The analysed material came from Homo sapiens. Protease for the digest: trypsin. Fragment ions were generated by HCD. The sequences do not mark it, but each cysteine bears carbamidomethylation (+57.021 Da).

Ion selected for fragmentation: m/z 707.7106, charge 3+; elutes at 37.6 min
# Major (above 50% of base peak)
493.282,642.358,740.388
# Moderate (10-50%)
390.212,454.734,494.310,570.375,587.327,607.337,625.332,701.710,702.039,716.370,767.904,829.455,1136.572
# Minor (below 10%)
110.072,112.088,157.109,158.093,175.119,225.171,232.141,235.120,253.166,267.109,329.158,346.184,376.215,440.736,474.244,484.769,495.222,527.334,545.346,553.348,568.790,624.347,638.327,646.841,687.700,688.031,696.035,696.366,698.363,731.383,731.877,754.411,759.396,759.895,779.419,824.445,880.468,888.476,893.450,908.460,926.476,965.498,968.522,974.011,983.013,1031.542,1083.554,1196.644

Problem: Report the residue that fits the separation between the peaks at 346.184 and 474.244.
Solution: The observed gap, 128.060, agrees with the residue mass of glutamine (Q), 128.059.

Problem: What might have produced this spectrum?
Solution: RLGLSDHEIDRLELQNGR
Confidence: 0.99

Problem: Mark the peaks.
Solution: 175.119 -> y1 +R, 232.141 -> y2 +G, 346.184 -> y3 +N, 474.244 -> y4 +Q, 587.327 -> y5 +L, 716.370 -> y6 +E, 829.455 -> y7 +L, 493.282 -> y8++ +R, 607.337 -> y10++ +ID, 740.388 -> y12++ +HE, 926.476 -> y16++, 983.013 -> y17++ +L, 527.334 -> b5, 642.358 -> b6 +D, 779.419 -> b7 +H, 390.212 -> b7++, 908.460 -> b8 +E, 454.734 -> b8++, 1136.572 -> b10 +ID, 568.790 -> b10++, 646.841 -> b11++ +R, 767.904 -> b13++ +LE, 824.445 -> b14++ +L, 888.476 -> b15++ +Q, 974.011 -> b17++ +NG, 157.109 -> y1-H2O, 158.093 -> y1-NH3, 329.158 -> y3-NH3, 698.363 -> y6-H2O, 968.522 -> y8-NH3, 484.769 -> y8-NH3++, 1083.554 -> y9-NH3, 1196.644 -> y10-NH3, 731.383 -> y12-H2O++, 731.877 -> y12-NH3++, 253.166 -> b2-NH3, 624.347 -> b6-H2O, 625.332 -> b6-NH3, 638.327 -> b11-NH3++, 759.396 -> b13-NH3++, 965.498 -> b17-NH3++, 880.468 -> a8, 701.710 -> precursor-H2O+++, 702.039 -> precursor-NH3+++, 267.109 -> internal HE, 495.222 -> internal DHEI, 110.072 -> immonium H, 112.088 -> immonium R-NH3, 759.895 -> b13-NH3++ iso1

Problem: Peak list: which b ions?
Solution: b5, b6, b7, b8, b10, b11, b13, b14, b15 and b17.

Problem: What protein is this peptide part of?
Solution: Tumor necrosis factor receptor superfamily member 1A (TNFRSF1A, P19438), residues 377 to 394.

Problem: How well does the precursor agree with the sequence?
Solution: The calculated m/z is 707.7102, so the error is +0.6 ppm.

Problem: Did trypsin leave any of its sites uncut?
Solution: 2: after R1 and R11.